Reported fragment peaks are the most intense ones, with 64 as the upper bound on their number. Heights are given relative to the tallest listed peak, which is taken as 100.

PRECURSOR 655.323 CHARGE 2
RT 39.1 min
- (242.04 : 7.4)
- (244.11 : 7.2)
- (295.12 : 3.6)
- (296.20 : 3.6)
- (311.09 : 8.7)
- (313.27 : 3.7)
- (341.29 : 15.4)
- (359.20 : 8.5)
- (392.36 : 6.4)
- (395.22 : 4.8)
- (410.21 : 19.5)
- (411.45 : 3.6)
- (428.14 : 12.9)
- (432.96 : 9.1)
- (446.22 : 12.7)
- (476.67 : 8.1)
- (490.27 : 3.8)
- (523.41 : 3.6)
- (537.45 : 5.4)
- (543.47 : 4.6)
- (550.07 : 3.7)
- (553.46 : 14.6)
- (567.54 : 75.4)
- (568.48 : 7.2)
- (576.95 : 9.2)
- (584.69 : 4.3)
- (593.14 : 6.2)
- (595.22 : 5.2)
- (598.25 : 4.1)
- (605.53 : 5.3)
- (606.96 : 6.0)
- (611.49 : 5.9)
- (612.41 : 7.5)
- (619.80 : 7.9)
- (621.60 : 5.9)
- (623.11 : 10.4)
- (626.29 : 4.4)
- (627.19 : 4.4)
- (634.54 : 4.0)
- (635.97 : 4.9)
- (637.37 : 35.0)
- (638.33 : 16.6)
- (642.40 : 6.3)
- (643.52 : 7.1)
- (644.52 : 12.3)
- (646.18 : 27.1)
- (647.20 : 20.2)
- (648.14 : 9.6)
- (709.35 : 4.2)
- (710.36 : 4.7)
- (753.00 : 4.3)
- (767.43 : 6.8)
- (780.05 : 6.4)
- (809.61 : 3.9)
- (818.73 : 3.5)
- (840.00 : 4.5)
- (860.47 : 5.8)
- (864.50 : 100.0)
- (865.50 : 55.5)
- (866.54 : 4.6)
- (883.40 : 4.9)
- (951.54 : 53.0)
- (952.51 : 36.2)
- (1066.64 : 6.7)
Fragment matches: y2 244.11, y4 490.27, y6 710.36, y7 767.43, y8 864.50, y8²⁺ 432.96, y9 951.54, y9²⁺ 476.67, b4 359.20, b5 446.22, b6 543.47, b11 1066.64, y11-H2O²⁺ 567.54, b3-H2O 242.04, b4-H2O 341.29, b5-H2O 428.14, precursor-H2O²⁺ 646.18, y8 13C 865.50, y9 13C 952.51
Call: ASTVSPGGYM[Oxidation]VPK
Certainty: 99%
Alternative assignments: none found
Intensity explained: 58%
Bonds covered: 6 of 12
Protein: Transcription factor Gibbin (AHDC1, Q5TGY3)
Location: 1060-1072
Protein's organism: Homo sapiens
Neutral mass: 1308.631 Da

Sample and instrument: The sample is from Homo sapiens. The digestion used trypsin. The instrument was LTQ Orbitrap Velos, and the fragmentation method was CID. Fragment masses are of low resolution, good to about 0.5 m/z.